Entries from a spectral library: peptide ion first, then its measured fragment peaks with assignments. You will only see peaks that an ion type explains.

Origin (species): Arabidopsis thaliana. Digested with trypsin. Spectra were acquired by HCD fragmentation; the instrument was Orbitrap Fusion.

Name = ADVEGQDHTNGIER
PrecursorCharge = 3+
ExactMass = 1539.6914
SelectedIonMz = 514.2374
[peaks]
x 110.071, rel_int 13, annotation immonium H
x 159.076, rel_int 29, annotation a2
x 175.119, rel_int 28, annotation y1
x 186.086, rel_int 8, annotation GQ internal
x 187.071, rel_int 49, annotation b2
x 187.108, rel_int 18, annotation DV-CO internal
x 201.124, rel_int 13, annotation VE-CO internal
x 215.103, rel_int 9, annotation DV internal
x 229.119, rel_int 17, annotation VE internal
x 258.145, rel_int 5, annotation a3
x 286.140, rel_int 14, annotation b3
x 304.159, rel_int 7, annotation y2
x 404.707, rel_int 12, annotation y7-H2O(2+)
x 410.181, rel_int 7, annotation HTNG internal
x 413.712, rel_int 31, annotation y7(2+)
x 462.711, rel_int 10, annotation y8-NH3(2+)
x 471.227, rel_int 9, annotation y8(2+)
x 474.269, rel_int 29, annotation y4
x 526.742, rel_int 19, annotation y9-NH3(2+)
x 554.760, rel_int 26, annotation y10-H2O(2+)
x 555.258, rel_int 29, annotation y10-NH3(2+)
x 563.767, rel_int 100, annotation y10(2+)
x 588.311, rel_int 31, annotation y5
x 610.278, rel_int 16, annotation b12-H2O(2+)
x 619.284, rel_int 82, annotation b12(2+)
x 628.289, rel_int 97, annotation y11(2+)
x 669.308, rel_int 14, annotation y12-NH3(2+)
x 677.823, rel_int 55, annotation y12(2+)
x 689.359, rel_int 53, annotation y6
x 726.828, rel_int 7, annotation y13-NH3(2+)
x 735.338, rel_int 14, annotation y13(2+)
x 735.834, rel_int 17, annotation y13(2+) isotope
x 826.420, rel_int 27, annotation y7
x 941.447, rel_int 29, annotation y8
x 1126.518, rel_int 10, annotation y10
Confidence: firm